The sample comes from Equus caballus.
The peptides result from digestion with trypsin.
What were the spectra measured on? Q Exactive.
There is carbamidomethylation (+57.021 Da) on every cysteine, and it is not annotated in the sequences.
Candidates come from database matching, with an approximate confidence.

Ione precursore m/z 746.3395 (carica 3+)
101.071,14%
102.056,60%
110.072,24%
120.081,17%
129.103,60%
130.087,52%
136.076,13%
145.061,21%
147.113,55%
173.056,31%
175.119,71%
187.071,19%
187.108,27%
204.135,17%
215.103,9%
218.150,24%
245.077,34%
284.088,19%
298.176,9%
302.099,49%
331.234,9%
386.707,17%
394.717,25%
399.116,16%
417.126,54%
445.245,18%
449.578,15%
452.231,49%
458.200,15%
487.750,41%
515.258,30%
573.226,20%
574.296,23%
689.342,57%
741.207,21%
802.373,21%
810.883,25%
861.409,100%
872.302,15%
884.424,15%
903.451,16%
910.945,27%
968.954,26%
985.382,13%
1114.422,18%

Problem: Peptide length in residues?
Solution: 20 residues in total.

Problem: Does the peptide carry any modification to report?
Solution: The answer is no.

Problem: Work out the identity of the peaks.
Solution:
101.071: immonium Q
102.056: immonium E
120.081: immonium F
145.061: a2+
173.056: b2+
175.119: y1+
187.071: internal GE
187.108: internal DV-CO
215.103: internal DV
245.077: internal ED
284.088: b3-H2O+
302.099: b3+
386.707: y7++
399.116: b4-H2O+
417.126: b4+
515.258: y5+
574.296: y10++
689.342: y12++
802.373: y14-NH3++
810.883: y14++
861.409: y15++
884.424: y8-NH3+
910.945: y16++

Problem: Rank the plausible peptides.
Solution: DGEDVTQDTEFVETRPAGDR
Confidence in the match: secure, 99%

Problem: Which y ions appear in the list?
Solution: y1, y5, y7, y10, y12, y14, y15 and y16.

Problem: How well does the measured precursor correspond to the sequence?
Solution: Error in ppm: +3.9 (calculated m/z 746.3366).